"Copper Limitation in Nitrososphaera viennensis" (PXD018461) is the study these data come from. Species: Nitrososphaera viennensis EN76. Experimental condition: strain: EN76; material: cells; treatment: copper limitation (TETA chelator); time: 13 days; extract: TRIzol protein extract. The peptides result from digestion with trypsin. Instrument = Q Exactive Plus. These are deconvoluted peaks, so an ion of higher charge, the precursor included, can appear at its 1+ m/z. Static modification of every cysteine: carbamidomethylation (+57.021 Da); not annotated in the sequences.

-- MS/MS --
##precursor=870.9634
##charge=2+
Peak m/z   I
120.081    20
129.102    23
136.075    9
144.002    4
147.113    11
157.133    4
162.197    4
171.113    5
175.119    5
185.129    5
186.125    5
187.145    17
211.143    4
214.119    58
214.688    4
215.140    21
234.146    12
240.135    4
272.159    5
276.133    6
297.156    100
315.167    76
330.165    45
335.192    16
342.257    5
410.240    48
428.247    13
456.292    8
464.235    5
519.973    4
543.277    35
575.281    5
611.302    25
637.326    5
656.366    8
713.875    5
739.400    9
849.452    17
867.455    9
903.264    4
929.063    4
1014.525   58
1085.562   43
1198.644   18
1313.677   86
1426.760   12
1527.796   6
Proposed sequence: [+43.0058]-GITIDLAFQKFETSK
Match confidence: 90%
Formula: C79H125N19O25 | Monoisotopic mass: 1739.9094 Da | Precursor error: +1.6 ppm | Intensity explained: 91% | Bonds covered: 13 of 14 | From protein: Elongation factor 1-alpha (ef1a, A0A060HQ54) | Position in protein: 72-86 | Residues whose order the peaks leave open: G1-I2
Peak labels: 147.113 y1 | 234.146 y2 | 335.192 y3 | 464.235 y4 | 611.302 y5 | 739.400 y6 | 867.455 y7 | 1014.525 y8 | 1085.562 y9 | 1198.644 y10 | 1313.677 y11 | 1426.760 y12 | 713.875 y12++ | 1527.796 y13 | 214.119 b2 | 315.167 b3 | 428.247 b4 | 543.277 b5 | 656.366 b6 | 129.102 y1-H2O | 849.452 y7-H2O | 297.156 b3-H2O | 410.240 b4-H2O | 186.125 a2 | 157.133 int LA-CO | 185.129 int LA | 187.145 int IT-CO | 215.140 int IT | 276.133 int FQ | 330.165 int TID | 120.081 F immonium